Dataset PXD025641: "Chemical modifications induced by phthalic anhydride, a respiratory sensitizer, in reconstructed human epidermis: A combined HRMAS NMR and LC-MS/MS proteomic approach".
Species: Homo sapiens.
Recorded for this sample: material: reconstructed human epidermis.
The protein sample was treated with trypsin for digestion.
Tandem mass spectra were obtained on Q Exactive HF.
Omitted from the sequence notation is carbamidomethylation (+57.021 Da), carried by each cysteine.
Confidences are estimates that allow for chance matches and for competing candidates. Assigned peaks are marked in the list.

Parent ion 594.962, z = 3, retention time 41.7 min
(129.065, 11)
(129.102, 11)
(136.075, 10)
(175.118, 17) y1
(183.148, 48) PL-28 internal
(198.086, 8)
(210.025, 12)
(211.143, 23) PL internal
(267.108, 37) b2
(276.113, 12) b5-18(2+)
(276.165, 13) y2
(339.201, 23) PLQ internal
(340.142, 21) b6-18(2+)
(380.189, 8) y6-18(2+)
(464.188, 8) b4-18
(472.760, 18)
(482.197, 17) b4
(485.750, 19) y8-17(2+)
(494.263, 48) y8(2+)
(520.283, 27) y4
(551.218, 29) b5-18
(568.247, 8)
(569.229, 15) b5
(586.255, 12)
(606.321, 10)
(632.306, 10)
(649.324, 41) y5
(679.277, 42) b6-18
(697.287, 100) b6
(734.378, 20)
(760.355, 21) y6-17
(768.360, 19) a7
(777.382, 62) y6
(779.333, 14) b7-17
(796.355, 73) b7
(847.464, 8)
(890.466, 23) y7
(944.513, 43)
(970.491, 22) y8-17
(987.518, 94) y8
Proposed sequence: HENTSQVPLQESR(+0.98)TR
P(correct): 90%
Alternative assignments: none found
Mods: citrullination on R13
Calculated mass: 1781.8656 Da
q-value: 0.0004
Measured neutral mass: 1781.864 Da